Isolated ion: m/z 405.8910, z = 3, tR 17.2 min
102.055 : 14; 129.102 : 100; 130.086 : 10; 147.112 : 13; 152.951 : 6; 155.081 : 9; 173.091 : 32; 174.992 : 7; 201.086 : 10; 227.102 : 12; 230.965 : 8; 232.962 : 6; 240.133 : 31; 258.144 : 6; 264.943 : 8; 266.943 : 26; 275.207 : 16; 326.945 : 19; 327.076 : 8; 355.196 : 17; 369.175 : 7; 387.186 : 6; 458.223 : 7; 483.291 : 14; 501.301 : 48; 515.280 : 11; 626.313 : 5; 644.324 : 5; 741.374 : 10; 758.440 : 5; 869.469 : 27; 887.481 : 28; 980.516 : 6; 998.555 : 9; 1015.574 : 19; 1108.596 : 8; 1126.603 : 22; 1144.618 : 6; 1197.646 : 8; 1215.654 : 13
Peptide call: AEKEEKPEKK
Match probability: 99%
Chemical formula: C52H90N14O19 | Theoretical neutral mass: 1214.6507 Da | Bond coverage: 7 of 9 | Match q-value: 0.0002 | Source protein: Triadin (Trdn, E9Q9K5) | Location: 149-158
Interpreted peaks:
102.055  imm. E
129.102  y1-H2O
130.086  y1-NH3
147.112  y1
173.091  a2
201.086  b2
227.102  int PE
240.133  int EK-H2O
258.144  int EK
275.207  y2
355.196  int EKP
369.175  int EKE-H2O
387.186  int EKE
458.223  b4
483.291  y4-H2O
501.301  y4
515.280  int KEEK
758.440  y6
869.469  y7-H2O
887.481  y7
998.555  y8-NH3
1015.574  y8
1126.603  y9-H2O
1144.618  y9
1215.654  p

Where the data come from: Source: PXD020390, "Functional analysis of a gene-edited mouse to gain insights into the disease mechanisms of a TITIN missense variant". The sample originates from Mus musculus. The study characterises a CRISPR-edited mouse carrying the titin A178D missense variant, which is linked to non-compaction and dilated cardiomyopathy, to find the disease mechanism. Unsupervised proteomics compared hearts from wild-type and homozygous A178D littermates, with the myofilament and cytoplasmic protein fractions analysed separately. Sample conditions: material: heart. The enzyme used for digestion was trypsin. The spectra were recorded on Q Exactive.